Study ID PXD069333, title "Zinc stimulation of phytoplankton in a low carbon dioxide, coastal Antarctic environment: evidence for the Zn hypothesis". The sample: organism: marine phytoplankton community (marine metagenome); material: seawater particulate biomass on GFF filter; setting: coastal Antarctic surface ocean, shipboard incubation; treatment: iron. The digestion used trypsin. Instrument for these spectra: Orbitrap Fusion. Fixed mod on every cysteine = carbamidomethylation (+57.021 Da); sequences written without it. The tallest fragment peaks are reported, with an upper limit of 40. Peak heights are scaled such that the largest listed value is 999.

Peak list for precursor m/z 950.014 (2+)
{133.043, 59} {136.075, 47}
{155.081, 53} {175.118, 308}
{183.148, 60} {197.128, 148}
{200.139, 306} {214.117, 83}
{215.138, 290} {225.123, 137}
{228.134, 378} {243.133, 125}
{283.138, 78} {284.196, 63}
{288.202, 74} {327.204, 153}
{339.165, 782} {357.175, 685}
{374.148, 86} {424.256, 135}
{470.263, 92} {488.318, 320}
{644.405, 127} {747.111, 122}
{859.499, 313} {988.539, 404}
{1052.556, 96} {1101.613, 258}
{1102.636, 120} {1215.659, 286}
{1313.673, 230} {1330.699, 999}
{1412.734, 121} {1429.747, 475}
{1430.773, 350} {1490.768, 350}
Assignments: y1+ (175.118); int. IN-CO (200.139); a2+ (215.138); b2-H2O+ (225.123); int. IN (228.134); b2+ (243.133); y2+ (288.202); int. NLV (327.204); b3-H2O+ (339.165); b3+ (357.175); b4+ (470.263); y4+ (488.318); y6+ (644.405); y8+ (859.499); y9+ (988.539); y10+ (1101.613); y11+ (1215.659); y12-NH3+ (1313.673); y12+ (1330.699); y13-NH3+ (1412.734); y13+ (1429.747)
Proposed peptides: {"EINLVDNLENTGVSLIR": "firm, 99%"}
Modifications: none
Bond coverage: 12 of 16
Order taken from the database: E1-I2, N10-T11, G12-V13, S14-L15